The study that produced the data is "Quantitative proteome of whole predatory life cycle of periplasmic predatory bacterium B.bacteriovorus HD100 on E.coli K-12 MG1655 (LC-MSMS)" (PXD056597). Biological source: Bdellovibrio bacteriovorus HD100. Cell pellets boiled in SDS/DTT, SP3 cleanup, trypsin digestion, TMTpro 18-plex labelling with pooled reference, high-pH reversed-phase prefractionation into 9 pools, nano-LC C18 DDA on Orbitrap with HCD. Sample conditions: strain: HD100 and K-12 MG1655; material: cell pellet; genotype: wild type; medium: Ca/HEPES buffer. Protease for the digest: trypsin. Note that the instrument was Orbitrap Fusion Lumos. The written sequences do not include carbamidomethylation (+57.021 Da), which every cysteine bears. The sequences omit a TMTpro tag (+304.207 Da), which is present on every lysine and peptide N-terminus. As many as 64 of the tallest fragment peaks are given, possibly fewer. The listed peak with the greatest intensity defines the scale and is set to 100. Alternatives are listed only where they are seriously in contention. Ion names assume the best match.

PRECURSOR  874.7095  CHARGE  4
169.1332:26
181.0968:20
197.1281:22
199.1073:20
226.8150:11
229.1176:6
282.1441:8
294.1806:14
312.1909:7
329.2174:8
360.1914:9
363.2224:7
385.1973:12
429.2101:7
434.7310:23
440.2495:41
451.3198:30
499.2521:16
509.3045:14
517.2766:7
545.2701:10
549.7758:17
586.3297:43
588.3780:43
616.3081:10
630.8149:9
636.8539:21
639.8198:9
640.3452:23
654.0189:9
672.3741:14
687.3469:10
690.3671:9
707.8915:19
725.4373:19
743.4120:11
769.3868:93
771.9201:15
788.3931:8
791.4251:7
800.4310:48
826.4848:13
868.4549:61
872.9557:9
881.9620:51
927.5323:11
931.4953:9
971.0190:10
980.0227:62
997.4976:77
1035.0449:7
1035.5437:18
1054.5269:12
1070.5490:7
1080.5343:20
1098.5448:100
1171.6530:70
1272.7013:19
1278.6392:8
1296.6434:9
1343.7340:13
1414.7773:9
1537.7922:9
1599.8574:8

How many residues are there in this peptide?
Residues: 27.

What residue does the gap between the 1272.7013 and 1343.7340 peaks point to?
Difference 71.0327, in line with alanine (A) (residue mass 71.0371).

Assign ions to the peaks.
y1 +K (451.3198), y2 +H (588.3780), y3 +H (725.4373), y3^2 (363.2224), y4 +T (826.4848), y5 +T (927.5323), y7 +PF (1171.6530), y7^2 (586.3297), y8 +T (1272.7013), y8^2 (636.8539), y9 +A (1343.7340), y9^2 (672.3741), y10 +A (1414.7773), y10^2 (707.8915), y11^2 +A (743.4120), y12^2 +G (771.9201), y13 +G (1599.8574), y13^2 (800.4310), y14^2 +Y (881.9620), y15^2 +V (931.4953), y16^2 +P (980.0227), b2 +GF (509.3045), b3 +M (640.3452), b4 +E (769.3868), b5 +V (868.4549), b6 +E (997.4976), b7 +T (1098.5448), b9 +PT (1296.6434), b11 +LQ (1537.7922), y13-H2O^2 (791.4251), y14-H2O^2 (872.9557), y16-H2O^2 (971.0190), y17-H2O^2 (1035.0449), y17-NH3^2 (1035.5437), b7-H2O (1080.5343), b9-H2O (1278.6392), a7 (1070.5490), internal-PV-CO (169.1332), internal-TP-H2O (181.0968), internal-PV (197.1281), internal-TP (199.1073), internal-EV (229.1176), internal-PTL-H2O (294.1806), internal-PTL (312.1909), internal-PVY (360.1914), internal-PTLQ (440.2495), internal-PVYGGA (545.2701)

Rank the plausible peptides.
GFMEVETPTLQPVYGGAAATPFTTHHK
Match probability: 99%
Other possibilities: nothing close

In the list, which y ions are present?
y1, y2, y3, y4, y5, y7, y8, y9, y10, y11, y12, y13, y14, y15 and y16.

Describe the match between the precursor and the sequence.
m/z (calc) = 874.7111; error = -1.8 ppm.

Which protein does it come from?
Lysine--tRNA ligase (lysS, Q6MKP9), residues 204 to 230.

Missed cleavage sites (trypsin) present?
No.